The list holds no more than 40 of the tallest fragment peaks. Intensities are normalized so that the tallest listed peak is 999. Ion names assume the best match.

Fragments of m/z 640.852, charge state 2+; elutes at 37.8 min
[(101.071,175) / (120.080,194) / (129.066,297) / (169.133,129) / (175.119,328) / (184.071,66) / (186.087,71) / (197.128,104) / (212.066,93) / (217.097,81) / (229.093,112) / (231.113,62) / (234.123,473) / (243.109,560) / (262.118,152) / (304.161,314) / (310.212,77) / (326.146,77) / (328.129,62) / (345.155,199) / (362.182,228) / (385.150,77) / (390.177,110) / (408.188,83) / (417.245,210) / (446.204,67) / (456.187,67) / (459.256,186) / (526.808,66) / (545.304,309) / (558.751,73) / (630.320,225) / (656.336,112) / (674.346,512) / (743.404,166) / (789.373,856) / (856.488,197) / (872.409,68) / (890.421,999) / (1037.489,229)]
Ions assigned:
459.256 y5+
630.320 y7+
743.404 y8+
856.488 y9+
526.808 y11++
229.093 b2+
326.146 b3+
212.066 b2-NH3+
408.188 b4-NH3+
Ranked matches:
1. NNPVLIGNPGTGK: strong, 90%
Elemental formula: C55H93N17O18
Share of listed intensity explained: 14%
Cleavages seen: 6 of 12

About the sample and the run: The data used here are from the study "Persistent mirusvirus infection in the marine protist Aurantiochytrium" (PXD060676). Sample details: organism: Aurantiochytrium limacinum; strain: ATCC MYA-1381. The protease here was trypsin. Instrument: Orbitrap Fusion Lumos (fragmentation by HCD).